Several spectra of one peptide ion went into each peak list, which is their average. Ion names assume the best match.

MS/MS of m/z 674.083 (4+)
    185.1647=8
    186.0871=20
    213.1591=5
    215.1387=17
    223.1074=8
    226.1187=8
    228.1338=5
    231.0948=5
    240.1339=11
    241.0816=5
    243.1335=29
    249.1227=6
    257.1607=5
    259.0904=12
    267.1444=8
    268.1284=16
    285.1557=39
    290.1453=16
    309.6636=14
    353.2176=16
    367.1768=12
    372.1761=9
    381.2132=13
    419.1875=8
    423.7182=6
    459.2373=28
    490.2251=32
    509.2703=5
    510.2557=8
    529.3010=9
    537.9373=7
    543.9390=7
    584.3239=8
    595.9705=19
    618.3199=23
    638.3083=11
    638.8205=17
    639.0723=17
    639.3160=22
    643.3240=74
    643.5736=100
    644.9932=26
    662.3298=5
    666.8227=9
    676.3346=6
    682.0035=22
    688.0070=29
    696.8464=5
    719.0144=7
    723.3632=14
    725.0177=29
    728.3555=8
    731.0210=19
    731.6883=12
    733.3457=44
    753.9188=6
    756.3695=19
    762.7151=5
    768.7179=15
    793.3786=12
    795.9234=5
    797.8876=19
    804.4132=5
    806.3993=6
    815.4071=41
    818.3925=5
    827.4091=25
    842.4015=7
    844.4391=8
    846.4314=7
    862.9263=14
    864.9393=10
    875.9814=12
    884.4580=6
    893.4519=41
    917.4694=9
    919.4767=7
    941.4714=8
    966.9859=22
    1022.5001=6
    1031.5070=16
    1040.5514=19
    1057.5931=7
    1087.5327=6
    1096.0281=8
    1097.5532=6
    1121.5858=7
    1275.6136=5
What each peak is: 186.0871 is b2, 257.1607 is a3, 267.1444 is b3-H2O, 268.1284 is b3-NH3, 285.1557 is b3, 290.1453 is y2, 309.6636 is y5++, 367.1768 is y6++, 372.1761 is LEE internal, 381.2132 is b4-NH3, 419.1875 is y3, 423.7182 is y7++, 459.2373 is y8++, 490.2251 is y4, 509.2703 is b5-H2O, 510.2557 is b5-NH3, 618.3199 is y5, 638.3083 is y12++, 666.8227 is y13++, 723.3632 is y14++, 733.3457 is y6, 842.4015 is b8-H2O, 846.4314 is y7, 917.4694 is y8, 941.4714 is b9-H2O, 1275.6136 is y12
Assignment: QGVLEEFGVTM(+57.02)IGATADAIDKAEDR
Confidence in the match: 98%
Other candidates: nothing close
Modified residues: carbamidomethylation on M11 | Chemical formula: C114H185N31O42S | Protein: Carbamoyl phosphate synthase large chain (carB, P00968) | Stretches of unproven order: Q1-G2, L4-M11, A14-D17, D24-R25

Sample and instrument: Species of origin: Escherichia coli. Fragment ions were generated by HCD.